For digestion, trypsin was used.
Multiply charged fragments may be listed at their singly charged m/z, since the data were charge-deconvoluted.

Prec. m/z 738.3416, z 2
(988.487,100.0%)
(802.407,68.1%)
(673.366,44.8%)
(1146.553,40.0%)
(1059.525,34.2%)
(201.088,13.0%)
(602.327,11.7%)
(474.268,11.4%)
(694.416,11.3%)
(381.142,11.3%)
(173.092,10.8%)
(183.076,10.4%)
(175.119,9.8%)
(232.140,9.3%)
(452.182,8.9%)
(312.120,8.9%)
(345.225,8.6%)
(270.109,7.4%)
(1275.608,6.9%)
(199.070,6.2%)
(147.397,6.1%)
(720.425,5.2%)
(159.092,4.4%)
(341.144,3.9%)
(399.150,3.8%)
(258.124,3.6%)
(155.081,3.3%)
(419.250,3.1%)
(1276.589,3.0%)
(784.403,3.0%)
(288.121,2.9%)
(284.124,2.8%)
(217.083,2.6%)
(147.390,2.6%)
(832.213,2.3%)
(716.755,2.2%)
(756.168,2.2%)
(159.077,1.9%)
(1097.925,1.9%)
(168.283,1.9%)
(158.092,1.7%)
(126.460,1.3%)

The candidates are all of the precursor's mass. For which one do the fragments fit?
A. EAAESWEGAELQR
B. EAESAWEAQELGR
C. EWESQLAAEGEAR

EAESAWEAQELGR, candidate B. Tally of matched b and y ions: 6 for A, 12 for B and 1 for C.

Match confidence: 99%
Assignments:
  988.487 y_8
  802.407 y_7
  673.366 y_6
  1146.553 y_10
  1059.525 y_9
  201.088 b_2
  602.327 y_5
  474.268 y_4
  173.092 a_2
  183.076 b_2-H2O
  175.119 y_1
  232.140 y_2
  312.120 b_3-H2O
  345.225 y_3
  270.109 int AES-H2O
  1275.608 y_11
  199.070 int ES-H2O
  159.092 imm W
  399.150 b_4-H2O
  258.124 int AW
  784.403 y_7-H2O
  288.121 int AES
  217.083 int ES
  159.077 int SA
  158.092 y_1-NH3